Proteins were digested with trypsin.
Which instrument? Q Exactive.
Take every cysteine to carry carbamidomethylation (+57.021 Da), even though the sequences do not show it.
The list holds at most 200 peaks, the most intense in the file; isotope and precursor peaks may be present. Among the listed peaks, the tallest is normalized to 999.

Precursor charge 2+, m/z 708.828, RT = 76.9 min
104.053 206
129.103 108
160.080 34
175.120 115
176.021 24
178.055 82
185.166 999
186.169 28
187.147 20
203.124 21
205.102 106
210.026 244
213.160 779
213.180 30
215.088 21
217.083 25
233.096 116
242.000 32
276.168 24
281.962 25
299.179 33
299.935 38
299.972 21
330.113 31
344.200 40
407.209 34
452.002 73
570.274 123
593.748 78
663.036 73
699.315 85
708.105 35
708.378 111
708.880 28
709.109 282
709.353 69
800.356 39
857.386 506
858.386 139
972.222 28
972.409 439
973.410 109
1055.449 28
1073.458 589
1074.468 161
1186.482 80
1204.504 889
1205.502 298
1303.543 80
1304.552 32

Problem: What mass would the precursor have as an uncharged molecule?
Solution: The neutral mass is 1415.641 Da, from (m/z − 1.00728) × 2.

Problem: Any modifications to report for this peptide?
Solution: Yes, the peptide is modified: deamidation on N5.

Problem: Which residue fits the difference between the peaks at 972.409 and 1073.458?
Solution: Peak-to-peak difference 101.049; matches threonine (T), residue mass 101.048.

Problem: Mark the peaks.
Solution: 175.12 is y1, 276.17 is y2, 407.21 is y3, 570.27 is y4, 699.32 is y5, 800.36 is y6, 857.39 is y7, 972.41 is y8, 1073.46 is y9, 1204.50 is y10, 213.16 is b2, 344.20 is b3, 1055.45 is y9-H2O, 1186.48 is y10-H2O, 593.75 is y10-H2O²⁺, 185.17 is a2, 205.10 is internal MT-CO, 217.08 is internal TN[Deamidated], 233.10 is internal MT, 104.05 is immonium M, 186.17 is a2 13C, 858.39 is y7 13C, 973.41 is y8 13C, 1074.47 is y9 13C, 1205.50 is y10 13C

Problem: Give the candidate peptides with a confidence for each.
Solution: IVMTN[Deamidated]GTEYMTR
Certainty: 0.99

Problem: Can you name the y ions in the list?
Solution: y1, y2, y3, y4, y5, y6, y7, y8, y9 and y10.

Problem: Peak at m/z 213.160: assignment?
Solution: The peak at m/z 213.160 is b2: the first 2 residues (IV), charge 1+.